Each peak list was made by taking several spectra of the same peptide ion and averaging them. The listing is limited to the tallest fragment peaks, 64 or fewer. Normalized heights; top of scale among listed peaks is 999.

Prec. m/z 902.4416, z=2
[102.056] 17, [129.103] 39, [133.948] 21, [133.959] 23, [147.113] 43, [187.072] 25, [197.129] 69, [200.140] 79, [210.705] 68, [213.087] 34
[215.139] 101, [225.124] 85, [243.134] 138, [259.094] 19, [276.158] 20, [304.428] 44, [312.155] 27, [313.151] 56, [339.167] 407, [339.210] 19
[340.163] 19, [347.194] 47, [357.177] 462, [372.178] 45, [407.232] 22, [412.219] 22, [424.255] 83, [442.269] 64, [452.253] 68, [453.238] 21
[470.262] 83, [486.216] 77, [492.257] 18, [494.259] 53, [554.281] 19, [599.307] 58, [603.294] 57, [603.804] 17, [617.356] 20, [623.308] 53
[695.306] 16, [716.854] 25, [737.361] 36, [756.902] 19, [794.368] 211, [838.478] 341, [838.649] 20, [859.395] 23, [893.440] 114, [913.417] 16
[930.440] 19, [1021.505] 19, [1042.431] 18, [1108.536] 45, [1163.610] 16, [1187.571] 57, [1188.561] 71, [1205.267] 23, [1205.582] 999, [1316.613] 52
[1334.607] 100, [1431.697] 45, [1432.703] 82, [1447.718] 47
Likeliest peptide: ELNLEPSQVGNEFAEK
Certainty: high
Other candidates: none in contention
Modifications: none
Monoisotopic mass: 1802.8687 Da
Matched intensity: 72%
Bonds covered: 14 of 15
Source protein: NAD-dependent protein deacylase (cobB, P75960)
Organism: Escherichia coli
Residues the ladder does not order: E1-L2
What each peak is: a1 (102.056) | y1-H2O (129.103) | y1 (147.113) | a2 (215.139) | b2-H2O (225.124) | b2 (243.134) | y2 (276.158) | internal PSQ (313.151) | b3-H2O (339.167) | y3 (347.194) | b3 (357.177) | internal PSQV (412.219) | a4 (442.269) | b4-H2O (452.253) | b4-NH3 (453.238) | b4 (470.262) | y4 (494.259) | b5 (599.307) | y11^2 (603.294) | y11^2+i (603.804) | y5 (623.308) | y6 (737.361) | y7 (794.368) | y8 (893.440) | y9 (1021.505) | y10 (1108.536) | y11-H2O (1187.571) | y11-NH3 (1188.561) | y11 (1205.582) | y12-H2O (1316.613) | y12 (1334.607) | y13 (1447.718)

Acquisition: Sample organism: Escherichia coli. Precursors were fragmented using HCD.